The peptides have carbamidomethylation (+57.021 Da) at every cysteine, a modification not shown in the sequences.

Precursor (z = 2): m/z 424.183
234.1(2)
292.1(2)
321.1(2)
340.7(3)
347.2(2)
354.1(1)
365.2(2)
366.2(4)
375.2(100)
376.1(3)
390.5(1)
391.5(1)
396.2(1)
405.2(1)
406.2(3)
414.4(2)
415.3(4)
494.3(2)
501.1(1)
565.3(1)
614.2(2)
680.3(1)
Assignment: S(ph)DAFLSK
Assignment confidence: near certain
Other candidates: nothing close
PTMs: phosphorylation on S1
Elemental formula: C34H55N8O15P
Calculated monoisotopic mass: 846.3525 Da
Share of listed intensity explained: 82%
Backbone bonds with an ion: 4 of 6
Protein: DmX-like protein 2 (Dmxl2, Q8BPN8)
Protein positions: 1152-1158
Organism: Mus musculus
Explained peaks:
234.1(2) y2
292.1(2) unassigned
321.1(2) unassigned
340.7(3) y6^2
347.2(2) y3
354.1(1) unassigned
365.2(2) unassigned
366.2(4) unassigned
375.2(100) prec-H3PO4^2
376.1(3) unassigned
390.5(1) unassigned
391.5(1) unassigned
396.2(1) unassigned
405.2(1) unassigned
406.2(3) unassigned
414.4(2) unassigned
415.3(4) prec-H2O^2
494.3(2) y4
501.1(1) b4
565.3(1) unassigned
614.2(2) b5
680.3(1) unassigned

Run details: The origin of the sample is Mus musculus. The sample: material: hippocampus; time: 9 months of age; extract: TiO2-enriched phosphopeptides. The proteins had been digested by trypsin. How were the spectra acquired? On LTQ Orbitrap Elite, using CID. Fragment m/z values are accurate only to about 0.5.